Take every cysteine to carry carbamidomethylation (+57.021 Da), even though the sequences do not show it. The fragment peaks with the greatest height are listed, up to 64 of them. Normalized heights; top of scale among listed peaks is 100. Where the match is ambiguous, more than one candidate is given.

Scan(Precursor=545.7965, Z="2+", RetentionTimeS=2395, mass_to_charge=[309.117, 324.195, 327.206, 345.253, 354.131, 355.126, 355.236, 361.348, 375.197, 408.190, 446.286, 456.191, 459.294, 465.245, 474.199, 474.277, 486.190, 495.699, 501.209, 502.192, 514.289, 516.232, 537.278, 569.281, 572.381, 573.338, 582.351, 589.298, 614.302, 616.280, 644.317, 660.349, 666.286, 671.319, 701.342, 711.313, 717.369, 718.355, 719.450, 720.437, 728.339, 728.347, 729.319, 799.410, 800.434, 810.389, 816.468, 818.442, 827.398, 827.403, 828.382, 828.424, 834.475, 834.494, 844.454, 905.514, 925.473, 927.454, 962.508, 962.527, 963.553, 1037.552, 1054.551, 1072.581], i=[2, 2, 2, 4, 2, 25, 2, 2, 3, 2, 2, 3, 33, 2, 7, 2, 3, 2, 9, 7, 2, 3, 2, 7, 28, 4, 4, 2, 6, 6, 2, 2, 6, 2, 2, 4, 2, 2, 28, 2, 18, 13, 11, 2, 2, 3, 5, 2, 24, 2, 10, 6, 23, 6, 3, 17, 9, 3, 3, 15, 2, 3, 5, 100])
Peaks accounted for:
  327.206 int LNV
  345.253 y3
  355.126 b4-NH3
  459.294 y4
  474.277 int FLNV
  501.209 b5-H2O
  502.192 b5-NH3
  572.381 y5
  614.302 b6-H2O
  719.450 y6
  728.339 b7-H2O
  729.319 b7-NH3
  816.468 y7-H2O
  827.403 b8-H2O
  828.382 b8-NH3
  834.475 y7
  905.514 y8
  927.454 b9-NH3
  962.527 y9
Proposed peptide: QGADFLNVVK
Probability correct: 99%
Also possible: none
Elemental formula: C49H79N13O15
Calculated mass: 1089.5819 Da
Bond coverage: 7 of 9
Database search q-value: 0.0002
Source protein: Elongation factor G (fusA, A0A3M7LG00)
Taxon: Chryseobacterium nematophagum

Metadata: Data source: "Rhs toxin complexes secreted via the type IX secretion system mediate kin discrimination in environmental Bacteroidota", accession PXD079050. This one is from Chryseobacterium nematophagum. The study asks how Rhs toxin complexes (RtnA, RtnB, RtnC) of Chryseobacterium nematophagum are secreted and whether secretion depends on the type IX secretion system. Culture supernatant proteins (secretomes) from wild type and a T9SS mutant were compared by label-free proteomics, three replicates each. Conditions of this sample: material: culture supernatant (secreted proteins); time: overnight culture; extract: TCA precipitation. Protease for the digest: trypsin. These spectra were measured on timsTOF HT.